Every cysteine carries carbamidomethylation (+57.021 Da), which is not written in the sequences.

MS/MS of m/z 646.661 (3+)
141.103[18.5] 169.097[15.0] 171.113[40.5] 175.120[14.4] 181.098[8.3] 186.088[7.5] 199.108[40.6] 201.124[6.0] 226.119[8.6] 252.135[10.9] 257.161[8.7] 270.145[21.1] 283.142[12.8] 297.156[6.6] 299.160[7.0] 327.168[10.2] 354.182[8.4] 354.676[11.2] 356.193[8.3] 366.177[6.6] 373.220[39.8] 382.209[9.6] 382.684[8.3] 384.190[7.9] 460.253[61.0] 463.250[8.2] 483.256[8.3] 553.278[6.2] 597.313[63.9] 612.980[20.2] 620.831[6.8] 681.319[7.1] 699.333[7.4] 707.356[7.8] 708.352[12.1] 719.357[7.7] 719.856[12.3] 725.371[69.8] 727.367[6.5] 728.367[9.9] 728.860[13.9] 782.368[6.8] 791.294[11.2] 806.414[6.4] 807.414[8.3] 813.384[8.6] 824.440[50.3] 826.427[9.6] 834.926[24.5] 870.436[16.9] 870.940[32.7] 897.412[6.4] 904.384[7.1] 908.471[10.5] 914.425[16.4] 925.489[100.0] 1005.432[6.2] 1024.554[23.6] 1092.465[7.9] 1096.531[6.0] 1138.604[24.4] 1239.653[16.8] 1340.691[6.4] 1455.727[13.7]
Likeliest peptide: TPAGGVS[Formyl]TTNVTVQHSPTR
Confidence in the match: 80%
Also possible: TPAGGVST[Formyl]TNVTVQHSPTR (prob. 5%)
Same sequence; the site is what is uncertain.
Precursor neutral mass: 1936.961 Da
Fragment assignments for the first candidate: 141.10 [int PA-CO] | 169.10 [int PA] | 171.11 [a2+] | 175.12 [y1+] | 181.10 [b2-H2O+] | 186.09 [int AGG] | 199.11 [b2+] | 201.12 [int VT] | 226.12 [int PAG] | 252.14 [b3-H2O+] | 270.15 [b3+] | 283.14 [int PAGG] | 299.16 [y5++] | 327.17 [b4+] | 354.18 [y6-H2O++] | 354.68 [y6-NH3++] | 356.19 [y3-NH3+] | 366.18 [b5-H2O+] | 373.22 [y3+] | 382.21 [int PAGGV] | 384.19 [b5+] | 460.25 [y4+] | 463.25 [y8++] | 483.26 [b6+] | 597.31 [y5+] | 612.98 [y18+++] | 681.32 [b8-H2O+] | 699.33 [b8+] | 707.36 [y6-H2O+] | 708.35 [y6-NH3+] | 719.36 [y13-H2O++] | 719.86 [y13-NH3++] | 725.37 [y6+] | 728.37 [y13++] | 782.37 [b9-H2O+] | 806.41 [y15++] | 807.41 [y7-NH3+] | 824.44 [y7+] | 834.93 [y16++] | 870.44 [y17++] | 870.94 [y17++ 13C] | 908.47 [y8-NH3+] | 914.43 [b10+] | 925.49 [y8+] | 1024.55 [y9+] | 1096.53 [b12-H2O+] | 1138.60 [y10+] | 1239.65 [y11+] | 1340.69 [y12+] | 1455.73 [y13+]

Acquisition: Organism of origin: Fusarium graminearum. The peptides result from digestion with trypsin. These spectra were measured on Q Exactive.